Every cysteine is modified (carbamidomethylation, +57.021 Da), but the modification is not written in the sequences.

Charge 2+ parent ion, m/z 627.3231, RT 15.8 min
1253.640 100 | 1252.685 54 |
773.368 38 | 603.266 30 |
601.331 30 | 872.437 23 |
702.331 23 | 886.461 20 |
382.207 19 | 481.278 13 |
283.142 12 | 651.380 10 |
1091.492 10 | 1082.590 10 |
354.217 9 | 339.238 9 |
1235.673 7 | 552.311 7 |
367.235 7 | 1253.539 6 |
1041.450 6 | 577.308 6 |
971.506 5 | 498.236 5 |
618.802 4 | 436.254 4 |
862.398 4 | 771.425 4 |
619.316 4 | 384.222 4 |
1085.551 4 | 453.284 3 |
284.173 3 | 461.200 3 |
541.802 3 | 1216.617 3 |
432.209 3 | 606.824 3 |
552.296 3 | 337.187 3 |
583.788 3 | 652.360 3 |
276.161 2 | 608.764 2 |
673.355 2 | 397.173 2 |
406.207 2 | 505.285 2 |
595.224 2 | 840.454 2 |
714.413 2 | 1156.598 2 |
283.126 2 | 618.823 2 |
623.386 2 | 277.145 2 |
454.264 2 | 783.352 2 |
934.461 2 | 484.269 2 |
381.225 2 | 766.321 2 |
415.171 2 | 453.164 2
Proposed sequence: PANVVAVGNPCR - 99%
Calculated mass: 1252.6346 Da; Explained intensity: 53%; Cleavages seen: 7 of 11; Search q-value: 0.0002; Protein match: Acetyltransferase (Amuc_0384, B2UNB1); Organism: Akkermansia muciniphila; Specificity: one end was not made by the enzyme; Stretches of unproven order: G8-R12
Ion assignments: 603.266 y5, 702.331 y6, 773.368 y7, 872.437 y8, 971.506 y9, 1085.551 y10, 1156.598 y11, 283.142 b3, 382.207 b4, 481.278 b5, 552.311 b6, 651.380 b7, 415.171 y3-NH3, 623.386 a7, 618.802 p-NH3 2+, 1253.640 p, 384.222 internal ANVV

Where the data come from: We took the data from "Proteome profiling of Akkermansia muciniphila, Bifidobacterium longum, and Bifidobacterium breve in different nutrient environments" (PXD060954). Organism(s): Akkermansia muciniphila ATCC BAA-835. Recorded for this sample: strain: ATCC BAA-835; treatment: monoculture; medium: BHI base medium; material: cell pellet; time: 24 h. Digestion of the proteins employed trypsin. Spectrometer: timsTOF Pro.